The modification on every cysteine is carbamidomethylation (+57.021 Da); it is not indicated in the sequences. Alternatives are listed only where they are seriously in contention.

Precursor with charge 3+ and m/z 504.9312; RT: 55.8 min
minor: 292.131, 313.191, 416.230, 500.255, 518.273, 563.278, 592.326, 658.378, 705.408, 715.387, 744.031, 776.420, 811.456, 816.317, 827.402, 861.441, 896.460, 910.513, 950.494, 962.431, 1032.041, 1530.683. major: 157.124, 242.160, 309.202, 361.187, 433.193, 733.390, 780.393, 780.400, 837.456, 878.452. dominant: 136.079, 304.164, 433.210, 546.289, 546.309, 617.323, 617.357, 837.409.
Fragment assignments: 304.164 -> y2 +ER; 433.210 -> y3 +E; 546.289 -> y4 +L; 617.323 -> y5 +A; 780.393 -> y6 +Y; 837.409 -> y7 +G; 950.494 -> y8 +L; 313.191 -> b3 +ALQ; 563.278 -> b5 +SY; 733.390 -> b7 +LG; 896.460 -> b8 +Y; 715.387 -> b7-18; 878.452 -> b8-18; 292.131 -> int(GYA)
Candidates, best first:
1. ALQSYLGYALEER (0.99)
Modifications: none; Molecular formula: C68H105N17O22; Monoisotopic mass: 1511.7620 Da; Explained intensity: 48%; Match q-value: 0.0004

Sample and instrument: Conditions of this sample: organism: Helicobacter pylori. Digestion was done with trypsin.